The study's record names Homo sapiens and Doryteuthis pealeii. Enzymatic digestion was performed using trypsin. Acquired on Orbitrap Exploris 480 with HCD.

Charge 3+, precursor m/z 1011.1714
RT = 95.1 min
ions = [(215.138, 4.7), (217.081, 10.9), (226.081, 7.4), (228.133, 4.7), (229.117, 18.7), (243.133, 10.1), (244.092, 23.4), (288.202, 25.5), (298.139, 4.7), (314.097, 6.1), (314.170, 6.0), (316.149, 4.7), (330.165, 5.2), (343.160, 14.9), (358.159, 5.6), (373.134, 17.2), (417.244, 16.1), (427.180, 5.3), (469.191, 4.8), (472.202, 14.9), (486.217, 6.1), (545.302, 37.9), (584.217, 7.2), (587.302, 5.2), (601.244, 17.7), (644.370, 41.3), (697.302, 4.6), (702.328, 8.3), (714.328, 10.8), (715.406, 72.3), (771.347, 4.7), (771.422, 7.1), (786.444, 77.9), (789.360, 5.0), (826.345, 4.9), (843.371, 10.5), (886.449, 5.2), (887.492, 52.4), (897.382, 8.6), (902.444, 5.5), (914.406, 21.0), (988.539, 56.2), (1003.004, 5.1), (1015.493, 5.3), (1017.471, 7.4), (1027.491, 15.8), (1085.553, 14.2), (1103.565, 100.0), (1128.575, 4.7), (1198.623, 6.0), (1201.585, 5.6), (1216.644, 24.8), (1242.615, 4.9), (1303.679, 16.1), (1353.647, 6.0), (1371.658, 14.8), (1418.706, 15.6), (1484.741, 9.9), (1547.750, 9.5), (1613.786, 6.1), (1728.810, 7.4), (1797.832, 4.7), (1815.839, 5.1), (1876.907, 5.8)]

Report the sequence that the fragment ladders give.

A neutral mass of 3030.492 Da follows from the precursor at m/z 1011.1714 with charge 3+.

From a start of water plus a proton (19.018), the y ions read from the C-terminal end:
y2 288.202: +269.184 = a gap that could be L/I + R
y3 417.244: +129.042 = E
y4 545.302: +128.058 = Q
y5 644.370: +99.068 = V
y6 715.406: +71.036 = A
y7 786.444: +71.038 = A
y8 887.492: +101.048 = T
y9 988.539: +101.047 = T
y10 1103.565: +115.026 = D
y11 1216.644: +113.079 = L/I
y12 1303.679: +87.035 = S
y13 1418.706: +115.027 = D
y14 1547.750: +129.044 = E
y? 1876.907: +329.157 = residues left unassigned
The last y ion falls 1154.59 short of MH+, which corresponds to residues left unassigned

b series (read from the N-terminus; start 1.007, a proton):
b2 229.117: +228.110 = a gap that could be D + L/I, or E + V, or M + P
b3 343.160: +114.043 = N
b4 472.202: +129.042 = E
b5 601.244: +129.042 = E
b6 714.328: +113.084 = L/I
b7 843.371: +129.043 = E
b8 914.406: +71.035 = A
b9 1027.491: +113.085 = L/I
b11 1242.615: +215.124 = a gap that could be K + S
b12 1371.658: +129.043 = E
b13 1484.741: +113.083 = L/I
b14 1613.786: +129.045 = E
b15 1728.810: +115.024 = D
b16 1815.839: +87.029 = S

Joining the ladders at b 1027.491 and y 1876.907: 128.11 = K
Joining the ladders at b 1242.615 and y 1876.907: 87.02 = S

Combined: [228.110]NEELEALKSELEDSLDTTAAVQE[269.184]. These steps give only the mass of each gap. L is written for L/I.

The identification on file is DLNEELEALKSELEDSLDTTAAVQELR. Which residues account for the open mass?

DL accounts for the 228.110 gap (calc. 228.111).
LR accounts for the 269.184 gap (calc. 269.185).
Total: 3030.488 Da calculated, 3030.492 Da from the precursor.

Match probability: 99%
Explained peaks: int. EL-CO at 215.138, int. SE at 217.081, int. NE-H2O at 226.081, int. LN at 228.133, b2 at 229.117, int. EL at 243.133, int. NE at 244.092, y2 at 288.202, int. DSL-H2O at 298.139, int. LEA at 314.170, int. DSL at 316.149, int. SEL at 330.165, b3 at 343.160, int. LED at 358.159, int. NEE at 373.134, y3 at 417.244, b4 at 472.202, int. LNEE at 486.217, y4 at 545.302, b5-NH3 at 584.217, b5 at 601.244, y5 at 644.370, b6-NH3 at 697.302, b6 at 714.328, y6 at 715.406, y7 at 786.444, b7-NH3 at 826.345, b7 at 843.371, y8 at 887.492, b8-NH3 at 897.382, b8 at 914.406, y9 at 988.539, y18++ at 1003.004, b9 at 1027.491, y10-H2O at 1085.553, y10 at 1103.565, y11 at 1216.644, b11 at 1242.615, y12 at 1303.679, b12-H2O at 1353.647, b12 at 1371.658, y13 at 1418.706, b13 at 1484.741, y14 at 1547.750, b14 at 1613.786, b15 at 1728.810, b16-H2O at 1797.832, b16 at 1815.839, y17 at 1876.907